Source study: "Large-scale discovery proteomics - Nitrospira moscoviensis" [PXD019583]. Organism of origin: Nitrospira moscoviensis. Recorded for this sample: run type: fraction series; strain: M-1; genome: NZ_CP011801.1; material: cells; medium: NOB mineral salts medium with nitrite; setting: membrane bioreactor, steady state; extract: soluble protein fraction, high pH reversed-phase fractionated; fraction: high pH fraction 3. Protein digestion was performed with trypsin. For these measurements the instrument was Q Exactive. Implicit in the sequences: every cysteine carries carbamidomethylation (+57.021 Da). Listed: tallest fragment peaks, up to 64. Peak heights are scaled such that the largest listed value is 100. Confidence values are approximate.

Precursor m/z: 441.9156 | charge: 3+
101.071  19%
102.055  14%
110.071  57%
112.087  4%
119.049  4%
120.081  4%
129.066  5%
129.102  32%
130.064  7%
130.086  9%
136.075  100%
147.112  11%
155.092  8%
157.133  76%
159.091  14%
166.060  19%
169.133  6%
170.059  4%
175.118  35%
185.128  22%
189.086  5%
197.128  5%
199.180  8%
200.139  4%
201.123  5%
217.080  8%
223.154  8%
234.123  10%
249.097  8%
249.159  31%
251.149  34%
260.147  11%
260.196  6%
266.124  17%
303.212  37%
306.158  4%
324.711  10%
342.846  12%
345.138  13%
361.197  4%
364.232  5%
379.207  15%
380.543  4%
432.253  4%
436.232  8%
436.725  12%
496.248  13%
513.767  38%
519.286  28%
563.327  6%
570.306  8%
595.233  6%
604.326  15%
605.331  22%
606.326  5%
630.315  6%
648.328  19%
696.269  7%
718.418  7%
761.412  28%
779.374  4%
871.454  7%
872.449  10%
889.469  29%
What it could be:
1. ALIHQLESEKR (confidence 99%)
Mods: none
Formula: C57H98N18O18
Theoretical neutral mass: 1322.7306 Da
Precursor error: -4.3 ppm
Cleavages seen: 9 of 10
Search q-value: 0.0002
Protein match: Alpha,alpha-trehalose-phosphate synthase (UDP-forming) (NITMOv2_2494, A0A0K2GE99)
Position in protein: 222-232
Taxon: Nitrospira moscoviensis
Observed mass: 1322.725 Da
Residues the ladder does not order: A1-L2
Ion assignments:
157.133: a2
110.071: Imm-H
513.767: y8^2
303.212: y2
175.118: y1
251.149: int IH
889.469: y7
761.412: y6
519.286: y4
185.128: b2
648.328: y5
101.071: Imm-Q
266.124: int HQ
379.207: int IHQ
102.055: Imm-E
342.846: y8^3
436.725: y7-NH3^2
260.147: y4^2
872.449: y7-NH3
570.306: y9^2
217.080: int ES
436.232: y7-H2O^2
223.154: int IH-CO
871.454: y7-H2O
630.315: y5-H2O
563.327: b5
364.232: int LIH
189.086: int ES-CO
432.253: y3
380.543: y9^3
112.087: Imm-R-NH3